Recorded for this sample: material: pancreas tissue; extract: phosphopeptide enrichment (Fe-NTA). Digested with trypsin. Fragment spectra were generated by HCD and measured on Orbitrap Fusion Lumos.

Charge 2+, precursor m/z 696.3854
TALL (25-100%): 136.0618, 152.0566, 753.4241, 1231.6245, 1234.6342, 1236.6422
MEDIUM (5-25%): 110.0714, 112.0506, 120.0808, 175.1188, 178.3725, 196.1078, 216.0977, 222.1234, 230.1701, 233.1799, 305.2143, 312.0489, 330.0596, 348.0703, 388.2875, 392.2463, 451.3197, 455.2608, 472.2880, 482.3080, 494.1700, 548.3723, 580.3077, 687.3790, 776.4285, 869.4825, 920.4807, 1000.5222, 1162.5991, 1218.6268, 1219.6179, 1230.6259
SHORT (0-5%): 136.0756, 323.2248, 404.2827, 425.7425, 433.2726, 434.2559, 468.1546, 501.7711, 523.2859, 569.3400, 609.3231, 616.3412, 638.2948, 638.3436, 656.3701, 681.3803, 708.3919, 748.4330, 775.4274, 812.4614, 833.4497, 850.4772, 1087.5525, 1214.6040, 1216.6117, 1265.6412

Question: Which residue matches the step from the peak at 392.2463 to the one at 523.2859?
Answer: With a residue mass of 131.0405, methionine (M) matches the gap of 131.0396.

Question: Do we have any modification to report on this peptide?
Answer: Yes, it is modified: a TMTpro tag on the N-terminus.

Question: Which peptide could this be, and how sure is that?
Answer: [+304.2071]-SMGPVGSPLSR
Confidence: confident, 99%

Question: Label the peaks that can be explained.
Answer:
| m/z | ion |
|---|---|
| 175.1188 | y1+ |
| 305.2143 | tag ion |
| 392.2463 | b1+ |
| 455.2608 | y4-NH3+ |
| 472.2880 | y4+ |
| 523.2859 | b2+ |
| 580.3077 | b3+ |
| 616.3412 | y6+ |
| 687.3790 | precursor-H2O++ |
| 748.4330 | a5+ |
| 776.4285 | b5+ |
| 812.4614 | y8+ |
| 833.4497 | b6+ |
| 869.4825 | y9+ |
| 920.4807 | b7+ |
| 1000.5222 | y10+ |

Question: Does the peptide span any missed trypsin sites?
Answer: The peptide contains none.

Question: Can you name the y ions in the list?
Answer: y1, y4, y6, y8, y9 and y10.

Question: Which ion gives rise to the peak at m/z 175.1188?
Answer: The m/z 175.1188 peak is y1+, meaning the last residue (R), charge 1+.

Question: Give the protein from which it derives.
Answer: Phosphoenolpyruvate carboxykinase [GTP], mitochondrial (Pck2, Q8BH04), residues 163 to 173.